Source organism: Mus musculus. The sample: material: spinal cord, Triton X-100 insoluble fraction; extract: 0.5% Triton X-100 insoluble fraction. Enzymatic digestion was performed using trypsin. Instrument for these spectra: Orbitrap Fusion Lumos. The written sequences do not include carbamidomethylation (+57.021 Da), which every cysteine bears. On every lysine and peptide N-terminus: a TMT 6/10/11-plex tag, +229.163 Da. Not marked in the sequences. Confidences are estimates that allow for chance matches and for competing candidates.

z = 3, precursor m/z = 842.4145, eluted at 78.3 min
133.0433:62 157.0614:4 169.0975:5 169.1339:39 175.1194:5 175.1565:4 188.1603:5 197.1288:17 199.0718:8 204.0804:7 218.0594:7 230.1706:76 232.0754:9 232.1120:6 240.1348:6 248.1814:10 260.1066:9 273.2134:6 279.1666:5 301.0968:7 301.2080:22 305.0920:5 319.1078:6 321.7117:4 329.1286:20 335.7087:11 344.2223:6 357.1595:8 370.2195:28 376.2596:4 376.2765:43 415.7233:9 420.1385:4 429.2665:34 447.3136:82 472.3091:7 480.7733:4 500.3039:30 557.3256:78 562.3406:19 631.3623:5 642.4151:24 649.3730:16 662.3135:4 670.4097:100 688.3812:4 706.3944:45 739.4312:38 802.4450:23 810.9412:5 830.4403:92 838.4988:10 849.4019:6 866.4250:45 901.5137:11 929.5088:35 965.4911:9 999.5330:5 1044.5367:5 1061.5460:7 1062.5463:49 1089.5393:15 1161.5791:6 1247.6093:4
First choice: AQAGLCVCASSEPVCGSDAK
P(correct): 0.99
Elemental formula: C97[13C]8H175N27[15N]2O36S3
Precursor mass error: +3.6 ppm
Matched intensity: 84%
Bond coverage: 17 of 19
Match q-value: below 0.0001
Protein: Serine protease HTRA1 (Htra1, Q9R118)
Protein's organism: Mus musculus
Precursor neutral mass: 2524.222 Da
Stretches of unproven order: A9-S10, S11-E12
Peak identities: {"133.0433": "imm C(cam)", "169.1339": "internal-PV-28", "197.1288": "internal-PV", "204.0804": "internal-CA-28", "218.0594": "internal-CG", "230.1706": "tag ion", "232.0754": "internal-CA", "232.1120": "internal-CV-28", "260.1066": "internal-CV", "273.2134": "a1", "301.0968": "internal-CAS-18", "301.2080": "b1", "305.0920": "internal-CGS", "319.1078": "internal-CAS", "357.1595": "internal-PVC", "376.2765": "y1", "420.1385": "internal-CVC", "429.2665": "b2", "447.3136": "y2", "472.3091": "a3", "500.3039": "b3", "557.3256": "b4", "562.3406": "y3", "631.3623": "y4-18", "642.4151": "a5", "649.3730": "y4", "670.4097": "b5", "688.3812": "y5-18", "706.3944": "y5", "802.4450": "a6", "830.4403": "b6", "849.4019": "y6-17", "866.4250": "y6", "901.5137": "a7", "929.5088": "b7", "965.4911": "y7", "1044.5367": "y8-18", "1061.5460": "a8", "1062.5463": "y8", "1089.5393": "b8", "1247.6093": "b10"}